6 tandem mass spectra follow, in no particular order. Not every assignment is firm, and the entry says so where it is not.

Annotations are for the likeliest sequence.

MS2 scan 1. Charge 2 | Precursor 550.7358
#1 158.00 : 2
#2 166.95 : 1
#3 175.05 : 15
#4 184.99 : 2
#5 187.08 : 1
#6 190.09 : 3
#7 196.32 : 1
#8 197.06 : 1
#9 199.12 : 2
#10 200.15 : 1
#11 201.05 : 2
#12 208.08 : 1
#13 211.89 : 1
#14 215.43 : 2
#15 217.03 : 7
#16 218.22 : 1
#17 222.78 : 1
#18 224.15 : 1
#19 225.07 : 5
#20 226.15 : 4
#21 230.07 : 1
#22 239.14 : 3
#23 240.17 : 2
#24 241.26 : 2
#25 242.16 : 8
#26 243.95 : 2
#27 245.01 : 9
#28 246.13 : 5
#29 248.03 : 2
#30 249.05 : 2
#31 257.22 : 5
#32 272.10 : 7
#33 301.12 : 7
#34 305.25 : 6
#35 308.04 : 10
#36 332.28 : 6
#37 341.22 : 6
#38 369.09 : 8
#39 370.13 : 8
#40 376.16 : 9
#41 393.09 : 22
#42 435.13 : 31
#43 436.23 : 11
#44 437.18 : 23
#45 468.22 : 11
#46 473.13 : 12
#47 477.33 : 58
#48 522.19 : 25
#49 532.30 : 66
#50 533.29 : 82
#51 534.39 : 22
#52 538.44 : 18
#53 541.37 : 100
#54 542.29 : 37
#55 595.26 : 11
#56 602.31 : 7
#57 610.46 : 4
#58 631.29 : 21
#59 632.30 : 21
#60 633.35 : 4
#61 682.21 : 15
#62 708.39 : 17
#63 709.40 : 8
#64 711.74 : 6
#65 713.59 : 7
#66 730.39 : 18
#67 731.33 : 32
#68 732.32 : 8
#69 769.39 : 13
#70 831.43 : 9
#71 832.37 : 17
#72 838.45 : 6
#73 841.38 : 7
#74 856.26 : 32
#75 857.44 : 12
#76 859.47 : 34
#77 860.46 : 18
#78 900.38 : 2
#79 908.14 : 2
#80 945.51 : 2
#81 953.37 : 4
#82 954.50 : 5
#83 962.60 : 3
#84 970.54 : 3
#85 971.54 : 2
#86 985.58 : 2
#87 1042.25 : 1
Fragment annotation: 541.37 prec-H2O++ | 477.33 y_8++ | 856.26 y_7 | 393.09 y_2 | 682.21 y_5 | 175.05 y_1 | 769.39 y_6 | 857.44 y_7 isotope | 468.22 y_8-H2O++ | 595.26 y_4 | 376.16 y_2-NH3 or y_6-H2O++ | 245.01 b_2 | 217.03 a_2 | 953.37 y_8
Interpretation: FPSSSSDW(+31.99)R - 0.90

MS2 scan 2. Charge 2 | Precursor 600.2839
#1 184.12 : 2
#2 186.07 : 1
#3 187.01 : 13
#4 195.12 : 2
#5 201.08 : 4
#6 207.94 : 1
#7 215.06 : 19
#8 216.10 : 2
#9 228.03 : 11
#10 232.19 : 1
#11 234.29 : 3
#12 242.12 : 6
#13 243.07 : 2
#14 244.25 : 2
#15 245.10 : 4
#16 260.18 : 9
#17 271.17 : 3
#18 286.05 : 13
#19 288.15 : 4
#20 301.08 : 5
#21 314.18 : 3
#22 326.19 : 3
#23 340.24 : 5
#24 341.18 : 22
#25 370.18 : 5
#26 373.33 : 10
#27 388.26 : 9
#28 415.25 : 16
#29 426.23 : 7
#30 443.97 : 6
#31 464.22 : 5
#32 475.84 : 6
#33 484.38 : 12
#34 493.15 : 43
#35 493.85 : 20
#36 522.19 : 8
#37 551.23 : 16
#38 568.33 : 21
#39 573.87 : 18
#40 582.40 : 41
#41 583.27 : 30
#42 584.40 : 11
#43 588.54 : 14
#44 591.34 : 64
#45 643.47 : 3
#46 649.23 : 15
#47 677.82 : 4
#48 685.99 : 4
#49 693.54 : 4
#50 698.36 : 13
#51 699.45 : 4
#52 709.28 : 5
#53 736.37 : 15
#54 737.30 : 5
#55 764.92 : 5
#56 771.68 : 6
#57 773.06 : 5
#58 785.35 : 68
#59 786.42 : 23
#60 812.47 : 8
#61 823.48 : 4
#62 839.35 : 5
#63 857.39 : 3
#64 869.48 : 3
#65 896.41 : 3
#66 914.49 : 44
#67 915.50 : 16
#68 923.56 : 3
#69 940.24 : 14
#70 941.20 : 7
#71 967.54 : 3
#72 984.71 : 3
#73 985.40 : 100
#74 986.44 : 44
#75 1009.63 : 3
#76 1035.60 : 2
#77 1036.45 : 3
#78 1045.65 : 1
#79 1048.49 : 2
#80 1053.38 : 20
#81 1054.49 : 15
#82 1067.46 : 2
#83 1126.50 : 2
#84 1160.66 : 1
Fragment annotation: 985.40 y_8 | 785.35 y_6 | 591.34 prec-H2O++ | 986.44 y_8 isotope | 914.49 y_7 | 493.15 y_8++ | 786.42 y_6 isotope | 1053.38 b_9 | 215.06 b_2 | 551.23 y_4 | 915.50 y_7 isotope | 415.25 b_4 | 649.23 b_6 | 1054.49 b_9 isotope | 940.24 b_8 | 187.01 a_2 | 286.05 b_3 | 698.36 y_5 | 484.38 y_8-H2O++ | 388.26 y_3 | 260.18 y_2 | 941.20 b_8 isotope | 242.12 y_2-H2O | 370.18 y_3-H2O | 699.45 y_5 isotope | 1036.45 b_9-NH3 | 896.41 y_7-H2O
Interpretation: AE(+14.02)AESM(+15.99)YQIK - 0.90

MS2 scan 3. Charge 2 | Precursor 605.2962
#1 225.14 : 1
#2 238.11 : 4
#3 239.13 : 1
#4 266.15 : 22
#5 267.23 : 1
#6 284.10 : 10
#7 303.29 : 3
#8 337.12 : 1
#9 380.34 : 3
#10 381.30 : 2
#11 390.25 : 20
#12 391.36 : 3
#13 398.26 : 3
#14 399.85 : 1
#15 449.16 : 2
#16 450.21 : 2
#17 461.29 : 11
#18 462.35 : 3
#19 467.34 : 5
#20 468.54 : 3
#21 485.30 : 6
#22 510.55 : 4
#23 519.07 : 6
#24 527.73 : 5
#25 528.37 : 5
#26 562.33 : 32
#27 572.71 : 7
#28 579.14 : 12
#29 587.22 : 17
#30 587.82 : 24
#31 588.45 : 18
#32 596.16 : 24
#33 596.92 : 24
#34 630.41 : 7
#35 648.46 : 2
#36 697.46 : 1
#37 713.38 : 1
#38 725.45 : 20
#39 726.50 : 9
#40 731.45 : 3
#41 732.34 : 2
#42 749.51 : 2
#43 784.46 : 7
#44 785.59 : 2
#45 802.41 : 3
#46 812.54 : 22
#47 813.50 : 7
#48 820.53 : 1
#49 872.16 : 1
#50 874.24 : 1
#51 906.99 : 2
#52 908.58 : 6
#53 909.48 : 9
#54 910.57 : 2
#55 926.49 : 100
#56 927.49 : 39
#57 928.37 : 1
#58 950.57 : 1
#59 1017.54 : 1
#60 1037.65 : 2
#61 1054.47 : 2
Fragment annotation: 926.49 y_8 | 927.49 y_8 isotope | 562.33 y_5 | 596.16 prec-H2O++ | 812.54 y_7 | 266.15 b_2-H2O | 725.45 y_6 | 390.25 y_3 | 461.29 y_4 | 284.10 b_2 | 909.48 y_8-NH3 | 726.50 y_6 isotope | 813.50 y_7 isotope | 630.41 b_5-H2O | 485.30 b_4 | 908.58 y_8-H2O | 527.73 y_9++ | 467.34 b_4-H2O | 731.45 b_6-H2O | 303.29 y_2 | 802.41 b_7-H2O | 380.34 b_3-H2O | 398.26 b_3 | 462.35 y_4 isotope | 391.36 y_3 isotope | 749.51 b_6 | 648.46 b_5 | 910.57 y_8-NH3 isotope | 1017.54 b_9-H2O
Interpretation: (+42.01)-LQNSYTASQR - 0.75; something else - 0.25

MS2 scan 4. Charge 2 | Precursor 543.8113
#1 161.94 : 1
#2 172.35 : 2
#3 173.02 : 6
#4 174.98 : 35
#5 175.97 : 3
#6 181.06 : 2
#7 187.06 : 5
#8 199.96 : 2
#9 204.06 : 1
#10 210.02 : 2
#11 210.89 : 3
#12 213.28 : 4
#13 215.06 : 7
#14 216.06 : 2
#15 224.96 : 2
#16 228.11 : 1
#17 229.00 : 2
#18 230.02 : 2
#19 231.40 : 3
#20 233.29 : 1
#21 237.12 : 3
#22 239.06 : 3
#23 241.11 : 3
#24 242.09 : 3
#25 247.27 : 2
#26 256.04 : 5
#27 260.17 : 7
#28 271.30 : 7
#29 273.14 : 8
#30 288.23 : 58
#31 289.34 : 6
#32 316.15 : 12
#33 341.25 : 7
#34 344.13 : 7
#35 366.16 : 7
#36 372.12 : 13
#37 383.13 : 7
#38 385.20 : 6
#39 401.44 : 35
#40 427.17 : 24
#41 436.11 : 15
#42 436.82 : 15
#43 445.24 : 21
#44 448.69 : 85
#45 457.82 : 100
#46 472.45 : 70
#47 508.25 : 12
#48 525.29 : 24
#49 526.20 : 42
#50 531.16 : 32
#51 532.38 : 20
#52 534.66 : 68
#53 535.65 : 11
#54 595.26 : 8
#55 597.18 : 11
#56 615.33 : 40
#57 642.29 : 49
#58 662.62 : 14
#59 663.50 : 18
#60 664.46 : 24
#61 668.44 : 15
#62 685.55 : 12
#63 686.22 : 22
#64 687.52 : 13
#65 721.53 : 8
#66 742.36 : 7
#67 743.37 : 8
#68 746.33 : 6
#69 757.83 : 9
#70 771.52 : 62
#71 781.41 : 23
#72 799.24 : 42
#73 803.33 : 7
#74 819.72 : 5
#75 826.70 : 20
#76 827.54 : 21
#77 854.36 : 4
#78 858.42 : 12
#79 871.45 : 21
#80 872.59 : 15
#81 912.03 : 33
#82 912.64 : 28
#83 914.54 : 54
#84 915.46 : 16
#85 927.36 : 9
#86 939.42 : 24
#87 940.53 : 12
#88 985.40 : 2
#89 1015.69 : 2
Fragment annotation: 457.82 y_8++ | 472.45 y_4 | 534.66 prec-H2O++ | 771.52 y_7 | 288.23 y_2 or a_3 | 914.54 y_8 | 642.29 y_6 | 799.24 b_8 | 615.33 b_6 | 174.98 y_1 | 401.44 y_3 | 912.64 b_9 | 427.17 b_4-H2O | 781.41 b_8-H2O | 686.22 b_7 | 445.24 b_4 | 915.46 y_8 isotope | 668.44 b_7-H2O | 316.15 b_3 | 597.18 b_6-H2O | 271.30 y_2-NH3 | 173.02 b_2
Interpretation: TAE(+14.02)EVAALIR - 0.90

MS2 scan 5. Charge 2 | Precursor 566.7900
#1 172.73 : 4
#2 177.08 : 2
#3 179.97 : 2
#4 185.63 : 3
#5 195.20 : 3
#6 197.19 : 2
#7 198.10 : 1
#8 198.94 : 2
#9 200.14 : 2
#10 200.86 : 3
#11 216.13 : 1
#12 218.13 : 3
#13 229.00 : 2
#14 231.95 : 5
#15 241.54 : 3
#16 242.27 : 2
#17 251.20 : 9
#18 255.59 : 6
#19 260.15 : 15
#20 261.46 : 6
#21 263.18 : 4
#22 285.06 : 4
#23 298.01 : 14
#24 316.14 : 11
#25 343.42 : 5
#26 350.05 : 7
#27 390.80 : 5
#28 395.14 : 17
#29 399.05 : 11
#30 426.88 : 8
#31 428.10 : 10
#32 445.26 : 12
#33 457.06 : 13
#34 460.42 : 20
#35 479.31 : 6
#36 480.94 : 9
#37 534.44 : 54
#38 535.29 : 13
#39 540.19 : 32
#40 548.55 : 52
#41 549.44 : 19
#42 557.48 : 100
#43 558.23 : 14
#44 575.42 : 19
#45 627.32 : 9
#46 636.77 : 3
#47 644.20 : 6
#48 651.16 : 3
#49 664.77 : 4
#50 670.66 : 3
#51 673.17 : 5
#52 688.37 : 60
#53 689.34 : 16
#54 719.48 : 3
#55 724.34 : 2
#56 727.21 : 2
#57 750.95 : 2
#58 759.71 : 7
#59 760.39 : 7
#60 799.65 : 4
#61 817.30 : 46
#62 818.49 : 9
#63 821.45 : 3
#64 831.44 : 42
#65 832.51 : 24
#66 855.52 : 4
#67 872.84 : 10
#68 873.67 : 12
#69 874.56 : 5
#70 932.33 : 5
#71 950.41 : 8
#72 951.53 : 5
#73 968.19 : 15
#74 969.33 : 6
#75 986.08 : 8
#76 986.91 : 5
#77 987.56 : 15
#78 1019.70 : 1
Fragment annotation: 557.48 prec-H2O++ | 688.37 y_6 | 817.30 y_7 | 540.19 b_5-H2O | 460.42 y_4 | 575.42 y_5 | 689.34 y_6 isotope | 260.15 y_2 | 298.01 b_3-H2O | 445.26 b_4 | 316.14 b_3 | 480.94 y_8++ | 818.49 y_7 isotope | 760.39 b_7 | 673.17 b_6 | 855.52 b_8-H2O
Interpretation: GDE(+14.02)ELDSLIK - 0.85; something else - 0.15

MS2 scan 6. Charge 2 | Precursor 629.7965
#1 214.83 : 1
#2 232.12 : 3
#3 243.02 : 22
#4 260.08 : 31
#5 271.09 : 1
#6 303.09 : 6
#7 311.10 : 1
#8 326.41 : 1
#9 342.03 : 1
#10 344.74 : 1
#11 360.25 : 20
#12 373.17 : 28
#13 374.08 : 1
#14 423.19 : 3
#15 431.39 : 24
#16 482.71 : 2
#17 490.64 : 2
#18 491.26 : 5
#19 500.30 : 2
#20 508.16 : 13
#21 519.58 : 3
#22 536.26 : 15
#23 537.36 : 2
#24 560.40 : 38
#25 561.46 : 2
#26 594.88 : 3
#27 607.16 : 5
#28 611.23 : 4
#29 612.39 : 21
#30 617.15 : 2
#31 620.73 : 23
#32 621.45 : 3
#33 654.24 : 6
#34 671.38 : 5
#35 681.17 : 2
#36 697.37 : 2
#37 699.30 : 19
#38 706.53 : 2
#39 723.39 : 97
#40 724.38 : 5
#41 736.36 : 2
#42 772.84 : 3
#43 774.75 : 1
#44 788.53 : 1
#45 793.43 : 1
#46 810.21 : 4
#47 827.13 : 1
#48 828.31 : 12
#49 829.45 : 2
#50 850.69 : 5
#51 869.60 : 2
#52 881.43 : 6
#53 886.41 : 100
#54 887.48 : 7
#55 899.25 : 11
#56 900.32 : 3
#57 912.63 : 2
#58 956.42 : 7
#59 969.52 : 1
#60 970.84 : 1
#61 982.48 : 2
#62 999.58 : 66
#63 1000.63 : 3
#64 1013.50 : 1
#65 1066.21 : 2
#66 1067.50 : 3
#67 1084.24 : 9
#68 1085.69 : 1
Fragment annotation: 886.41 y_7 | 723.39 y_6 | 999.58 y_8 | 560.40 y_5 | 260.08 b_2 | 373.17 b_3 | 431.39 y_4 | 620.73 prec-H2O++ | 360.25 y_3 | 699.30 b_5 | 536.26 b_4 | 508.16 a_4 | 828.31 b_6 | 956.42 b_8 | 887.48 y_7 isotope | 881.43 b_7-H2O | 303.09 y_2 | 491.26 y_8-H2O++ | 671.38 a_5 | 724.38 y_6 isotope | 1000.63 y_8 isotope | 1067.50 b_9-NH3 | 232.12 a_2 | 500.30 y_8++ | 829.45 b_6 isotope | 537.36 b_4 isotope | 561.46 y_5 isotope | 374.08 b_3 isotope
Interpretation: GW(+15.99)LYYEAGQR - 0.75; something else - 0.25

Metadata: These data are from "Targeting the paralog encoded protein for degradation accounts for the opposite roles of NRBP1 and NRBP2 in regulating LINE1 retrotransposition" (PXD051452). Biological source: Homo sapiens. The study asks how the paralogous pseudokinases NRBP1 and NRBP2 regulate LINE1 retrotransposition. Endogenous NRBP1/2 was immunoprecipitated from MCF-7 cells with an antibody recognising both proteins and compared with a normal rabbit IgG control, in three replicates, to define the interactome. The digesting enzyme was trypsin. Expect fragment mass errors of up to 0.5 m/z.